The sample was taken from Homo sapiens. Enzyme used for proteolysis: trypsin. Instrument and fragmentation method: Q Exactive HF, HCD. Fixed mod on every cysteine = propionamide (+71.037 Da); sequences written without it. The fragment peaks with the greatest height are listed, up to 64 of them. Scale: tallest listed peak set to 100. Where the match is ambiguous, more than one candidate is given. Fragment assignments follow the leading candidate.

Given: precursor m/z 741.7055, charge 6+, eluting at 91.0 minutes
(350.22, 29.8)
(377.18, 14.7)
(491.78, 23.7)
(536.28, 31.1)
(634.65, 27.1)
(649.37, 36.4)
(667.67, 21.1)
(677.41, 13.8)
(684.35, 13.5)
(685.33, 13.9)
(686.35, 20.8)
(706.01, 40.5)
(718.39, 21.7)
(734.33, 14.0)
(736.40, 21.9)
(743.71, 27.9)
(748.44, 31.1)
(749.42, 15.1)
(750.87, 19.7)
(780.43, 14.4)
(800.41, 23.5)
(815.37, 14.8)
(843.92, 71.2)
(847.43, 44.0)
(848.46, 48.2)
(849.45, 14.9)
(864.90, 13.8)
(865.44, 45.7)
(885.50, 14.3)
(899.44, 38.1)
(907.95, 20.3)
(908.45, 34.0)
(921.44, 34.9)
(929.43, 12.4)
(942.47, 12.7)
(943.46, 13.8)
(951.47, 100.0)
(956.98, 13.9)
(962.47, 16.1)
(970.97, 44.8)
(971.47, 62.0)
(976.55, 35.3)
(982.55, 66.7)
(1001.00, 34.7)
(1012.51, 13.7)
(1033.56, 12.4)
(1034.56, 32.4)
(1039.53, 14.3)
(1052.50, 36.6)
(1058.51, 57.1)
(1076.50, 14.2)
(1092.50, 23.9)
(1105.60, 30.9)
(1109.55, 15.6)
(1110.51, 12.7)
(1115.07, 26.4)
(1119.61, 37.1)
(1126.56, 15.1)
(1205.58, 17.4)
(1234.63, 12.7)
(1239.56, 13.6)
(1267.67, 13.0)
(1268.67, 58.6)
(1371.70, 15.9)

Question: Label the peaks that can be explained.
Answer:
- b3, 350.22
- int GGVY, 377.18
- y8^2+, 491.78
- b5, 536.28
- y16^3+, 634.65
- b6, 649.37
- y17^3+, 667.67
- y11^2+, 686.35
- y18^3+, 706.01
- b7-H2O, 718.39
- b7, 736.40
- y19^3+, 743.71
- y6, 748.44
- y12^2+, 750.87
- y13^2+, 800.41
- y14^2+, 843.92
- b8-H2O, 847.43
- b8, 865.44
- y7, 885.50
- y15-NH3^2+, 899.44
- y15^2+, 907.95
- y15^2+ M+1, 908.45
- b17^2+, 921.44
- y16-H2O^2+, 942.47
- y16^2+, 951.47
- b18^2+, 970.97
- b18^2+ M+1, 971.47
- y8, 982.55
- y17^2+, 1001.00
- b9, 1012.51
- b19^2+, 1052.50
- y18^2+, 1058.51
- y19^2+, 1115.07
- y9, 1119.61
- b10, 1126.56
- y10, 1234.63
- y11, 1371.70

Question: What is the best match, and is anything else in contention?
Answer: LVHADLSEFNMLYHGGGVYIIDVSQSVEHDHPHALEFLR
Match confidence: 0.99

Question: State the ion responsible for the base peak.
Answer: Peak m/z 951.47 -> y16^2+: the last 16 residues (SQSVEHDHPHALEFLR), charge 2+.

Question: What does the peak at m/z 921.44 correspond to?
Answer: The signal at m/z 921.44 corresponds to b17^2+, namely the first 17 residues (LVHADLSEFNMLYHGGG), charge 2+.